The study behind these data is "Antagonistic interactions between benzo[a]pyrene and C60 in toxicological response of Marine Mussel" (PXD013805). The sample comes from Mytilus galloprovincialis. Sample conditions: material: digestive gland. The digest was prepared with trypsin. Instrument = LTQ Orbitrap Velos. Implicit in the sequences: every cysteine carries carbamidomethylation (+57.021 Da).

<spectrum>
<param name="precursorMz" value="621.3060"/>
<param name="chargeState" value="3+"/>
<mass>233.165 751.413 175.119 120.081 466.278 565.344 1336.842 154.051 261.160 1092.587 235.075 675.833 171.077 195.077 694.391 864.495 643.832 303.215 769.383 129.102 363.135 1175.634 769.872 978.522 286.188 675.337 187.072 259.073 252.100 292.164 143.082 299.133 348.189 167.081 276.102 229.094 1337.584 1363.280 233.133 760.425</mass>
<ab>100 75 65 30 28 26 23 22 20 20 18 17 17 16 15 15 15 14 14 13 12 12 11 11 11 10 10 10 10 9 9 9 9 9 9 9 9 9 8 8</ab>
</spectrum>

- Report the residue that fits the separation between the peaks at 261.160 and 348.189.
  Gap 87.029: serine (S), residue mass 87.032.

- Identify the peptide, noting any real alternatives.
  #1 FISM[Oxidation]QM[Oxidation]GGNLGEVYKR (very strong)

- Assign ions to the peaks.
  175.12	y1
303.22	y2
466.28	y3
565.34	y4
694.39	y5
751.41	y6
864.50	y7
978.52	y8
1092.59	y10
261.16	b2
348.19	b3
286.19	y2-NH3
675.34	y12-H2O 2+
675.83	y12-NH3 2+
233.17	a2
187.07	int(GE)
229.09	int(GGN)
235.08	int(SM[Oxidation])
276.10	int(M[Oxidation]Q)
292.16	int(YK)
363.14	int(SM[Oxidation]Q)
120.08	Imm-F

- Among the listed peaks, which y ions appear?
  y1, y2, y3, y4, y5, y6, y7, y8 and y10.

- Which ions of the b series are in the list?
  b2 and b3.

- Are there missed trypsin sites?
  The chain stayed uncut after K15, which makes 1.

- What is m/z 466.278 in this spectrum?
  That peak, m/z 466.278, is y3: the last 3 residues (YKR), charge 1+.